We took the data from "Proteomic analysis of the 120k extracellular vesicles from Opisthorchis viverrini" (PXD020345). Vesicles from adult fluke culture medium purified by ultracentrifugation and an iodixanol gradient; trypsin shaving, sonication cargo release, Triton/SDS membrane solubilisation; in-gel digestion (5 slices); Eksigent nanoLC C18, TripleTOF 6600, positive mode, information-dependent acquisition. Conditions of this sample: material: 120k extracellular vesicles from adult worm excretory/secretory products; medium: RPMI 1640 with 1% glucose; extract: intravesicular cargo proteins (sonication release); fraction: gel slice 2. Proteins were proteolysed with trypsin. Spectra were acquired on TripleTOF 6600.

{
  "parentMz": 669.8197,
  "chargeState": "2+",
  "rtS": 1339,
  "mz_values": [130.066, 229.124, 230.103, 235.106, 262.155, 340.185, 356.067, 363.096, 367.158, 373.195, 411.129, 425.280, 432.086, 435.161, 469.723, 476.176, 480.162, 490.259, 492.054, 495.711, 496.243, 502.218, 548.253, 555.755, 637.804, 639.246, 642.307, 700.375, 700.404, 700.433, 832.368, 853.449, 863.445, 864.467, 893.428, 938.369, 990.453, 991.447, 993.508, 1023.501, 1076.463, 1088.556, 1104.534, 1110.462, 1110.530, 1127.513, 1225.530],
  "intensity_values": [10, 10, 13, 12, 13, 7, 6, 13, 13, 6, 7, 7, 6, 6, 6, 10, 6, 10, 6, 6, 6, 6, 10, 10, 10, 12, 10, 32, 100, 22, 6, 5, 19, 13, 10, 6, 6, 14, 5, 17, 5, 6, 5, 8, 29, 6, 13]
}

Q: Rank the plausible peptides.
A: LDSC(+57.02)YPIEVSR
Confidence in the match: 0.99

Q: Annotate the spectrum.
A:
700.404,y6
1110.530,y9
863.445,y7
1023.501,y8
262.155,y2
1225.530,y10
363.096,internal DSC(+57.02)
639.246,b5
229.124,b2
490.259,y4
476.176,b4
555.755,y9++
340.185,internal PIE
411.129,internal SC(+57.02)Y

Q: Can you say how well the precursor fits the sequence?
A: The error is -2.8 ppm relative to the theoretical m/z of 669.8216.

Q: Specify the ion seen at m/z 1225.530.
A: The peak at m/z 1225.530 belongs to y10, i.e. the last 10 residues (DSCYPIEVSR), charge 1+.

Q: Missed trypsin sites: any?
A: Zero.